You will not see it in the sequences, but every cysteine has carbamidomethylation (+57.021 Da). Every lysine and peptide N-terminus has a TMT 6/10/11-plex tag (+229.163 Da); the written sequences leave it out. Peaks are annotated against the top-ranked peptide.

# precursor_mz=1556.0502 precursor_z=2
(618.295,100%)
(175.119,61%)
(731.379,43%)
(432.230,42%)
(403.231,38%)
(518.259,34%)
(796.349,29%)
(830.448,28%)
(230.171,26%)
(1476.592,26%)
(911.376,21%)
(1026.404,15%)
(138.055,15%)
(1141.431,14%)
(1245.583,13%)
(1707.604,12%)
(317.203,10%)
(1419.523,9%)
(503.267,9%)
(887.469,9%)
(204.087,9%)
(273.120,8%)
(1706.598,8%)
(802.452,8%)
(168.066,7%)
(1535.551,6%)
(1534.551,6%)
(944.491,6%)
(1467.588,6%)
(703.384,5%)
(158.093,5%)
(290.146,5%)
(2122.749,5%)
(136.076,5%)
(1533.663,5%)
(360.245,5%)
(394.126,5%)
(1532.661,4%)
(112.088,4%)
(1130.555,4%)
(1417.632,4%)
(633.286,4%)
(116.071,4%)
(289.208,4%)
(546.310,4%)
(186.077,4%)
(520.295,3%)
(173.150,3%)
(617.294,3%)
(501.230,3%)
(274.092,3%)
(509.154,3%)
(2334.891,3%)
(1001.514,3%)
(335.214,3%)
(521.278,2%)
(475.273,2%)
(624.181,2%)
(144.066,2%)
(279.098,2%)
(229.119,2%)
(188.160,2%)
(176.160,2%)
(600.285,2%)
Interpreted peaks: y1 +R (175.119), y2 +D (290.146), y3 +I (403.231), y4 +D (518.259), y5 +D (633.286), b1 +S (317.203), b2 +D (432.230), b3 +A (503.267), b4 +D (618.295), b5 +L (731.379), b6 +V (830.448), b7 +G (887.469), b8 +G (944.491), b9 +G (1001.514), b10 +E (1130.555), b11 +D (1245.583), b13 +GD (1417.632), b14 +D (1532.661), y1-NH3 (158.093), y2-NH3 (273.120), y4-NH3 (501.230), b4-H2O (600.285), a1 (289.208), a3 (475.273), a5 (703.384), a6 (802.452), DL internal (229.119), immonium R-NH3 (112.088), immonium Y (136.076), cleaved tag (230.171), b14 13C (1533.663)
Possible sequences:
- SDADLVGGGEDGDDY[Phospho]DDDDY[Phospho]DDIDR - 99%
Modifications: phosphorylation on Y15 and phosphorylation on Y20
Elemental formula: C116[13C]4H174N29[15N]O63P2
Mass error: -1.8 ppm
Matched intensity: 67%
Species: Mus musculus

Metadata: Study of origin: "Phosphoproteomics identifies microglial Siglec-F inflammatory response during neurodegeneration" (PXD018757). The origin of the sample is Mus musculus. Conditions of this sample: method: TMT labelled, phosphopeptide enrichment, LC-MS/MS. Enzymatic digestion was performed using trypsin. Fragmented using HCD.